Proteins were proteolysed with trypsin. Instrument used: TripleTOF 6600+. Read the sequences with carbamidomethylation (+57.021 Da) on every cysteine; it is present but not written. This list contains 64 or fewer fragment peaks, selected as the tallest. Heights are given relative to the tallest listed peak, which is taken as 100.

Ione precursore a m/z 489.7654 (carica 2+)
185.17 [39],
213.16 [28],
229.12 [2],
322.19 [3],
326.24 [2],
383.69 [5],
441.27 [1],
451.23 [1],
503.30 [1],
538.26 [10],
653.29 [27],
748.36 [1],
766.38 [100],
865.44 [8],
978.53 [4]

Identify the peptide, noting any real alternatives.
- LVIDSEFR - high

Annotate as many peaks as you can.
m/z 322.19: y(2)
m/z 451.23: y(3)
m/z 538.26: y(4)
m/z 653.29: y(5)
m/z 766.38: y(6)
m/z 383.69: y(6) 2+
m/z 865.44: y(7)
m/z 213.16: b(2)
m/z 326.24: b(3)
m/z 441.27: b(4)
m/z 748.36: y(6)-H2O
m/z 185.17: a(2)
m/z 978.53: prec
m/z 229.12: internal ID